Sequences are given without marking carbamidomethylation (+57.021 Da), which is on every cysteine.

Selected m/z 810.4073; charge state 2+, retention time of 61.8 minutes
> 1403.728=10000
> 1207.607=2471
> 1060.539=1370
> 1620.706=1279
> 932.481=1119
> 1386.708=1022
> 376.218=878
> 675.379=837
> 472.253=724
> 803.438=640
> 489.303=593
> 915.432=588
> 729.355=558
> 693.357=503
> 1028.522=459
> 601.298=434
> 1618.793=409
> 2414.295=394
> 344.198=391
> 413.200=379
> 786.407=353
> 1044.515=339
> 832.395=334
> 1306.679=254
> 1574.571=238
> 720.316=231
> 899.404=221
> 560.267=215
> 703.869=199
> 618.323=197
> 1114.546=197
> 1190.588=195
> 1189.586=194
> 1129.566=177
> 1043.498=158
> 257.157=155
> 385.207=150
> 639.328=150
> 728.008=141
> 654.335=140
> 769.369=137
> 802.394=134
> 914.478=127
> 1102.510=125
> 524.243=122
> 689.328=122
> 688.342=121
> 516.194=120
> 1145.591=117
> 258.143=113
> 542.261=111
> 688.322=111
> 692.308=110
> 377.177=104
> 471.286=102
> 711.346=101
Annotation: 258.143 [y2-NH3], 344.198 [int PVF], 376.218 [y3], 385.207 [a4], 413.200 [b4], 471.286 [y4-H2O], 472.253 [int PVFQ], 489.303 [y4], 542.261 [b5-H2O], 560.267 [b5], 601.298 [int PVFQE], 675.379 [y5], 688.322 [b6], 693.357 [y11-H2O++], 729.355 [int PVFQEQ], 786.407 [y6-NH3], 803.438 [y6], 914.478 [y7-H2O], 932.481 [y7], 1060.539 [y8], 1189.586 [y9-H2O], 1190.588 [y9-NH3], 1207.607 [y9], 1306.679 [y10], 1386.708 [y11-NH3], 1403.728 [y11]
Assignment: SEPVFQEQWITQK (0.99)
Modifications: none
Elemental formula: C74H110N18O23
Share of listed intensity explained: 77%
Source protein: Serine protease 59, putative (prss59, A0A673YXM7)
Residues: 38-50
Measured neutral mass: 1618.800 Da
Order not shown by the fragments: S1-E2, T11-K13

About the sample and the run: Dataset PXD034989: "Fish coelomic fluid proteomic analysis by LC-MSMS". The enzyme used for digestion was trypsin. Data were collected on timsTOF Pro.